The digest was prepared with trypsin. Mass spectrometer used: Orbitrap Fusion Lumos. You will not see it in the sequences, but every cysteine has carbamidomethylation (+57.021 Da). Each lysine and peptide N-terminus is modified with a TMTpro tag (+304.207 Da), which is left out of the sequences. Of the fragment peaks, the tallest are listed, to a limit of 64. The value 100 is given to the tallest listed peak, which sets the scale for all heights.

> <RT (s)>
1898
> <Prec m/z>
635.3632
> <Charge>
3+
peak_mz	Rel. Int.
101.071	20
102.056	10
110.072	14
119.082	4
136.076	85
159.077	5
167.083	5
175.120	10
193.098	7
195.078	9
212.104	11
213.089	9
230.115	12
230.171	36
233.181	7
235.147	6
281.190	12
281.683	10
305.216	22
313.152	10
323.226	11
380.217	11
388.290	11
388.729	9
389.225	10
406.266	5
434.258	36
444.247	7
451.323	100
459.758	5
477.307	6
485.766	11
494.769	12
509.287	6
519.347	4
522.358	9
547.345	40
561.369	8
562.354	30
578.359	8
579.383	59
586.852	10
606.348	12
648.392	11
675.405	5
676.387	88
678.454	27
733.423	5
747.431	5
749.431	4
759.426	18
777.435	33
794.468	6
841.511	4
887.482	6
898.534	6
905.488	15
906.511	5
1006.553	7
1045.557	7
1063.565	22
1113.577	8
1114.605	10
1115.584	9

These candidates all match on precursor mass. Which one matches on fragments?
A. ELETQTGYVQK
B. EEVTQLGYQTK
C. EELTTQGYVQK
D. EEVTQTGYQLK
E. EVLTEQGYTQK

Answer: A

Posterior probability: 0.99
Annotation: 101.071 immonium Q, 102.056 immonium E, 136.076 immonium Y, 159.077 internal-TG, 212.104 internal-TQ-H2O, 230.115 internal-TQ, 281.683 y2-NH3^2, 305.216 tag ion, 406.266 a1, 434.258 b1, 451.323 y1, 519.347 a2, 547.345 b2, 561.369 y2-H2O, 562.354 y2-NH3, 579.383 y2, 648.392 a3, 676.387 b3, 678.454 y3, 759.426 b4-H2O, 777.435 b4, 841.511 y4, 887.482 b5-H2O, 898.534 y5, 905.488 b5, 1006.553 b6, 1045.557 b7-H2O, 1063.565 b7